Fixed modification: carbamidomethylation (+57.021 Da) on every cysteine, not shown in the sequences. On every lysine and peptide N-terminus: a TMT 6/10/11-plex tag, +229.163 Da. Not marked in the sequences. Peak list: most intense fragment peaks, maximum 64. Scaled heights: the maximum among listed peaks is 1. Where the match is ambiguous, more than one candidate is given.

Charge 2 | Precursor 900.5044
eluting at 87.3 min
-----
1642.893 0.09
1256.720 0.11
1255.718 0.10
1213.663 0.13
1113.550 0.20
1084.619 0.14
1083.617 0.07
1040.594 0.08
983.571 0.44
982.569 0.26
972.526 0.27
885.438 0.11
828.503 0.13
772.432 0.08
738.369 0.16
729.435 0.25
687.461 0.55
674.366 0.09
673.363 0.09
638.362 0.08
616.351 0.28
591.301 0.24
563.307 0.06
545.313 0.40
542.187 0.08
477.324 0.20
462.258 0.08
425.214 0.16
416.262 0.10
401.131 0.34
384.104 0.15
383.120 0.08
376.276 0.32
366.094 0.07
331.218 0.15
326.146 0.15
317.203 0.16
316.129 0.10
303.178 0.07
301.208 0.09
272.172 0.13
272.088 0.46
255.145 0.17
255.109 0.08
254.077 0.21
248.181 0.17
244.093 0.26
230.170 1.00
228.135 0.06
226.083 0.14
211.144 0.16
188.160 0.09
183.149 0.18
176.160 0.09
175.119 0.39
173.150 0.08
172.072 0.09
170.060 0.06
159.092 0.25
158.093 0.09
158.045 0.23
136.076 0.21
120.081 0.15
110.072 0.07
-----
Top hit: TMEFFLDPITK
Probability correct: 0.99
PTMs: only the fixed ones | Calculated monoisotopic mass: 1798.9945 Da | Precursor mass error: -0.1 ppm | Explained intensity: 28% | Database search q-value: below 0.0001 | Precursor neutral mass: 1798.994 Da
Fragment assignments: y(1) at 376.276 | y(2) at 477.324 | y(4) at 687.461 | b(1) at 331.218 | b(2) at 462.258 | b(3) at 591.301 | b(4) at 738.369 | b(5) at 885.438 | b(7) at 1113.550 | a(3) at 563.307 | imm F at 120.081 | tag ion at 230.170

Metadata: The sample was obtained from Synechococcus elongatus PCC 7942 = FACHB-805. Sample conditions: strain: PCC 7942. For digestion, trypsin was used. Run on Q Exactive HF.